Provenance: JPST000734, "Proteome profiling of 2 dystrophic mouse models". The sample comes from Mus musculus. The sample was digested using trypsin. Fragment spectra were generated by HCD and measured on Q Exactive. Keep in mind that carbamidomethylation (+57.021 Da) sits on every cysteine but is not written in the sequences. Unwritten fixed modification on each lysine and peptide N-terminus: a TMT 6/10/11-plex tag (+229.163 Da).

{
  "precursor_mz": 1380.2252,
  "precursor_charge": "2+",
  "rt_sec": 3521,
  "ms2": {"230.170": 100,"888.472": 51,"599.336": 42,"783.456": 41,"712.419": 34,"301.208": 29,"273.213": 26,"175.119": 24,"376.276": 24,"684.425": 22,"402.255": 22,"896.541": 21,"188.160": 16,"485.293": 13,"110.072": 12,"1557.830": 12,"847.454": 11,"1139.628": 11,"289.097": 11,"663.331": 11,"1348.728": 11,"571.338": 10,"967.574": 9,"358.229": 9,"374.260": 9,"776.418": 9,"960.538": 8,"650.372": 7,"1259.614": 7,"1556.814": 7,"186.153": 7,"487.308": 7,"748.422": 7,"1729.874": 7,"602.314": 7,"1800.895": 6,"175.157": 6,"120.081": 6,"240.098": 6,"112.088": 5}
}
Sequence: ATM(ox)NLALAGDILAAGQDAQCQLLR [fairly high, 90%]
Mods: oxidation on M3; Chemical formula: C113[13C]4H200N33[15N]O38S2; Calculated mass: 2758.4309 Da; Mass error: +1.8 ppm; Intensity explained: 75%; Bond coverage: 10 of 23; From protein: Guanine nucleotide-exchange factor SEC12 (Preb, Q9WUQ2); Location: 71-94
Marked peaks: y(1) (175.119); y(7) (888.472); y(11) (1259.614); y(14) (1556.814); b(1) (301.208); b(2) (402.255); b(4) (663.331); b(5) (776.418); b(6) (847.454); b(7) (960.538); b(3)-CH4SO (485.293); b(4)-CH4SO (599.336); b(5)-CH4SO (712.419); b(6)-CH4SO (783.456); b(7)-CH4SO (896.541); b(8)-CH4SO (967.574); b(10)-CH4SO (1139.628); a(1) (273.213); a(2) (374.260); a(5) (748.422); Imm-R-NH3 (112.088); cleaved tag (230.170); y(14) 13C (1557.830)